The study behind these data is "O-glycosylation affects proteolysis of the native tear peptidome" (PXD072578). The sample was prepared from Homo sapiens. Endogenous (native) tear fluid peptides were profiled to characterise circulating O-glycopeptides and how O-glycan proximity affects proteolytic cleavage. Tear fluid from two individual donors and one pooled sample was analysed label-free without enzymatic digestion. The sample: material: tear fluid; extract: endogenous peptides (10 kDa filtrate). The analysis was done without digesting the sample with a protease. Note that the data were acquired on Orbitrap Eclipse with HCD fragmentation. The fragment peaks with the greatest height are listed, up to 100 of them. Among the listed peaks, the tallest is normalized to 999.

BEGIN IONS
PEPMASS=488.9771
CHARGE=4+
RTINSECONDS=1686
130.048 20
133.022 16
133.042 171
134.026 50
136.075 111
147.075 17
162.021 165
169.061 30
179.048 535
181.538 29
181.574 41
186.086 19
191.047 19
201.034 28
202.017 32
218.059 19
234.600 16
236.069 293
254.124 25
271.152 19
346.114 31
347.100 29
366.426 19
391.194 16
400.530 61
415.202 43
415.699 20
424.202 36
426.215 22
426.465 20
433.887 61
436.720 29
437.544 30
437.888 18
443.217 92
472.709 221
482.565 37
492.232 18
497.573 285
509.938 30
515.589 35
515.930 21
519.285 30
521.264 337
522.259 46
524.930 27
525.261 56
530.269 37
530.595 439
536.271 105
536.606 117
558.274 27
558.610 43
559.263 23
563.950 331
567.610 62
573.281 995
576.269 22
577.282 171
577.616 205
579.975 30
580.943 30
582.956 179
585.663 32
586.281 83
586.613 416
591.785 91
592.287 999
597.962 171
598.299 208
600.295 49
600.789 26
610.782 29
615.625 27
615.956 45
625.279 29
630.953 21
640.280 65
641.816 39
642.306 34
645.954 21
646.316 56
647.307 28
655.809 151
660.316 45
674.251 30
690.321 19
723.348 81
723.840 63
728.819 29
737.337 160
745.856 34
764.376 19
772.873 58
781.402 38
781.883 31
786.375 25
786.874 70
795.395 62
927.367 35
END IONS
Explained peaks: y1 +C[Carbamidomethyl] (179.048); y2 +G (236.069); b2 +NR (271.152); b6++ (415.202); b7++ +D (472.709); b9++ +VR (600.295); b9+++ (400.530); b10+++ +Q (443.217); b11++ +Y (745.856); b11+++ (497.573); b12++ +V (795.395); b12+++ (530.595); b13+++ +Q (573.281); b14+++ +G (592.287); y2-H2O (218.059); y3-NH3 (347.100); b2-NH3 (254.124); b9-NH3++ (591.785); b10-NH3++ (655.809); b11-NH3++ (737.337); b12-H2O++ (786.375); b12-NH3++ (786.874); int. QG (186.086); int. QYV (391.194); immonium C(cam) (133.042); immonium Y (136.075)
Peptide matches:
1. NRC[Carbamidomethyl]QNRDVRQYVQGC[Carbamidomethyl], 99%
PTMs: carbamidomethylation on C3 and carbamidomethylation on C15 | Theoretical neutral mass: 1951.8853 Da | Intensity explained: 52% | Cleavages seen: 9 of 14 | Source protein: Lysozyme C (LYZ, P61626) | Organism: Homo sapiens | Precursor neutral mass: 1951.879 Da